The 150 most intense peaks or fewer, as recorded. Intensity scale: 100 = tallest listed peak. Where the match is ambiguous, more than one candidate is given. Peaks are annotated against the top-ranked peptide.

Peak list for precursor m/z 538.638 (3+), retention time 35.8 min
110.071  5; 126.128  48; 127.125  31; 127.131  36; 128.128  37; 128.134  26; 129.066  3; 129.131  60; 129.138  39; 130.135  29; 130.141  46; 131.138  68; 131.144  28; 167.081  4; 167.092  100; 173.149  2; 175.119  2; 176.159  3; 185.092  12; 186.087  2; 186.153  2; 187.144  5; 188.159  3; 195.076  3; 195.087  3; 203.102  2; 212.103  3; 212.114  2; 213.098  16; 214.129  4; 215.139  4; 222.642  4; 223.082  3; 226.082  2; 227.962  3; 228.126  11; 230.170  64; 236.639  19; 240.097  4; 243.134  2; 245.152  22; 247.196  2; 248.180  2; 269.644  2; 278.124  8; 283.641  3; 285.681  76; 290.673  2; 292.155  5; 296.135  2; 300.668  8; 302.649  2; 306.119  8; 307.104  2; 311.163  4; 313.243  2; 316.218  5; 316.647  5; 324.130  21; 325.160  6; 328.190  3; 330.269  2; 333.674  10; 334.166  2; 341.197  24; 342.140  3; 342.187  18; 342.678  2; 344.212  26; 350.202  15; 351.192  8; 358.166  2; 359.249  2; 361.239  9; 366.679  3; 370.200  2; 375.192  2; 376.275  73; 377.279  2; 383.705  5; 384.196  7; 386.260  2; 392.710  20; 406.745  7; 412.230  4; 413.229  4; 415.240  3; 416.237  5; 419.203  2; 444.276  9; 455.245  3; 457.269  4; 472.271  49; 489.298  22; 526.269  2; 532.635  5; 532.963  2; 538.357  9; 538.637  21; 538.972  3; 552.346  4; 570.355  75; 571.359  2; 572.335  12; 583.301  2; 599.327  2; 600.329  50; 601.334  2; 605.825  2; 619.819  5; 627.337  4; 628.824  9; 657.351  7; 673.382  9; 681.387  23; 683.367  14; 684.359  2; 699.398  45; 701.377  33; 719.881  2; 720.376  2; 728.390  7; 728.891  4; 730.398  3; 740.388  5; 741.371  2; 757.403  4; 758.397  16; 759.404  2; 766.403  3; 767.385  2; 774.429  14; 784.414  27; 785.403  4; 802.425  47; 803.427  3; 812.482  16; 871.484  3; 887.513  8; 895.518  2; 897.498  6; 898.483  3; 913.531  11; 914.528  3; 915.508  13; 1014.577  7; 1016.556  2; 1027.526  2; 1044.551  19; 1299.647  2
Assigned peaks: [(376.275, "y1 +K[TMT6plex]"), (570.355, "y2 +H[Carbamidomethyl]"), (285.681, "y2 2+"), (699.398, "y3 +E"), (350.202, "y3 2+"), (812.482, "y4 +I"), (406.745, "y4 2+"), (913.531, "y5 +T"), (457.269, "y5 2+"), (1014.577, "y6 +T"), (344.212, "b1 +[TMT6plex]-N"), (472.271, "b2 +Q"), (600.329, "b3 +Q"), (701.377, "b4 +T"), (802.425, "b5 +T"), (915.508, "b6 +I"), (1044.551, "b7 +E"), (619.819, "b8 2+ +H[Carbamidomethyl]"), (359.249, "y1-NH3"), (552.346, "y2-H2O"), (681.387, "y3-H2O"), (341.197, "y3-H2O 2+"), (895.518, "y5-H2O"), (627.337, "y8-NH3 2+"), (455.245, "b2-NH3"), (583.301, "b3-NH3"), (683.367, "b4-H2O"), (784.414, "b5-H2O"), (785.403, "b5-NH3"), (897.498, "b6-H2O"), (898.483, "b6-NH3"), (1027.526, "b7-NH3"), (316.218, "a1"), (444.276, "a2"), (572.335, "a3"), (673.382, "a4"), (774.429, "a5"), (887.513, "a6"), (1016.556, "a7"), (532.635, "parent-H2O 3+"), (538.637, "parent 3+"), (185.092, "int. TT-H2O"), (187.144, "int. TI-CO"), (203.102, "int. TT"), (215.139, "int. TI"), (243.134, "int. IE"), (296.135, "int. EH[Carbamidomethyl]-CO"), (306.119, "int. EH[Carbamidomethyl]-H2O"), (324.130, "int. EH[Carbamidomethyl]"), (110.071, "imm. H"), (230.170, "whole tag"), (126.128, "reporter ion"), (127.125, "reporter ion"), (127.131, "reporter ion"), (128.128, "reporter ion"), (128.134, "reporter ion"), (129.131, "reporter ion"), (129.138, "reporter ion"), (130.135, "reporter ion"), (130.141, "reporter ion"), (131.138, "reporter ion"), (131.144, "reporter ion"), (377.279, "y1 M+1"), (538.972, "parent 3+ M+1"), (571.359, "y2 M+1"), (601.334, "b3 M+1"), (803.427, "b5 M+1"), (914.528, "y5 M+1")]
Putative peptide: [TMT6plex]-NQQTTIEH[Carbamidomethyl]K[TMT6plex]
Match confidence: 90%
Not ruled out: none
Calculated mass: 1612.8939 Da | Bond coverage: 8 of 8 | Stretches of unproven order: none

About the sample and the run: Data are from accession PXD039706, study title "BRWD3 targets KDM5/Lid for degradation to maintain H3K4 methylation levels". The sample is from Drosophila melanogaster. Proteolytic enzyme: trypsin. Instrument = Orbitrap Fusion; fragmentation = HCD.